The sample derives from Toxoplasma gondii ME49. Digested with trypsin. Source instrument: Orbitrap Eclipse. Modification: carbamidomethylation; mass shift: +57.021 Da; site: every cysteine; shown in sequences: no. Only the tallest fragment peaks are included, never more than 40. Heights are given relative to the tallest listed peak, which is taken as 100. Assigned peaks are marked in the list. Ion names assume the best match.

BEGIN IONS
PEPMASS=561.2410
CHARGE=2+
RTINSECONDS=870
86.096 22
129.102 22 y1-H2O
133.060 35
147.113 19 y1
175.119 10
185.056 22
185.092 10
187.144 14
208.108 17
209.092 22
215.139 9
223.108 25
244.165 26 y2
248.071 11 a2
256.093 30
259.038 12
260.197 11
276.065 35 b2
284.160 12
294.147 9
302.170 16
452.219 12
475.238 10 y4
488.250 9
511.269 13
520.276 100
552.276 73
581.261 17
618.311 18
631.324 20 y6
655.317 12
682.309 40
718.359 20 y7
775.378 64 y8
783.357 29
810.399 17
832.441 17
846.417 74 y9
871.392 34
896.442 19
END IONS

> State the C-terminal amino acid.
Lysine, written K.

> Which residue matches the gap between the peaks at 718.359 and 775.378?
Taking the difference yields 57.019, in agreement with glycine (G), residue mass 57.021.

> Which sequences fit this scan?
DCAGSGVCAPK
Confidence: 99%

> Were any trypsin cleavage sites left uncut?
The peptide contains none.

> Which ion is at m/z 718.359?
m/z 718.359 = y7; the last 7 residues (SGVCAPK), charge 1+.